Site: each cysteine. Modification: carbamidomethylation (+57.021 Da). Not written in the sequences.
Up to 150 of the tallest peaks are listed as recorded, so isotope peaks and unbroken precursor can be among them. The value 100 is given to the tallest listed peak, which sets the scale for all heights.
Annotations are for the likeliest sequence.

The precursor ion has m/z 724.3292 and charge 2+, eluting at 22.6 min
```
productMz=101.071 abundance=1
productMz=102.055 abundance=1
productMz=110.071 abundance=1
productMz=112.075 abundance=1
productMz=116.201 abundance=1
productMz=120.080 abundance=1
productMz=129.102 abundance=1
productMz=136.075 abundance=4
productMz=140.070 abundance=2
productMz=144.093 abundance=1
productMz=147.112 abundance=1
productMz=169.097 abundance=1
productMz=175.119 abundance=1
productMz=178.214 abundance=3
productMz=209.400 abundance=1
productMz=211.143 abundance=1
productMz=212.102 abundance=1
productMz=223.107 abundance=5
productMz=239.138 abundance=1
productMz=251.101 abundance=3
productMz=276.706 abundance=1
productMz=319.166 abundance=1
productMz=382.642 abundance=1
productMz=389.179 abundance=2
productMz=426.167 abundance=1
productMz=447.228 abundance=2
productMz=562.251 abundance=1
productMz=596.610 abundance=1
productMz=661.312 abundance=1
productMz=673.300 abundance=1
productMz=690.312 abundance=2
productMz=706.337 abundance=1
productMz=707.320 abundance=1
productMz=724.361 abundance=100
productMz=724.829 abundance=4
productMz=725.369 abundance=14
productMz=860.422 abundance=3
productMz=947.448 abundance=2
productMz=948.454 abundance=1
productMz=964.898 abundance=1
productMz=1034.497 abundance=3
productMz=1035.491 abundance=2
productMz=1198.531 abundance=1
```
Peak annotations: 175.119 (y1 +R) | 319.166 (y3 +GS) | 447.228 (y5 +GA) | 562.251 (y6 +D) | 690.312 (y7 +Q) | 860.422 (y9 +GL) | 947.448 (y10 +S) | 1034.497 (y11 +S) | 251.101 (b2 +SY) | 673.300 (y7-NH3) | 223.107 (a2) | 101.071 (imm(Q)) | 136.075 (imm(Y)) | 948.454 (y10 13C) | 1035.491 (y11 13C)
Top hit: SYYSSGLQDGAGSR
Confidence: 0.99
Modified residues: none
Mass error: +4.4 ppm
Share of listed intensity explained: 18%
Bond coverage: 9 of 13

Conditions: Sample conditions: run type: standard; material: synthetic tryptic peptide pool. MS instrument: Orbitrap Fusion ETD | fragmentation: HCD. Origin: chemical peptide synthesis.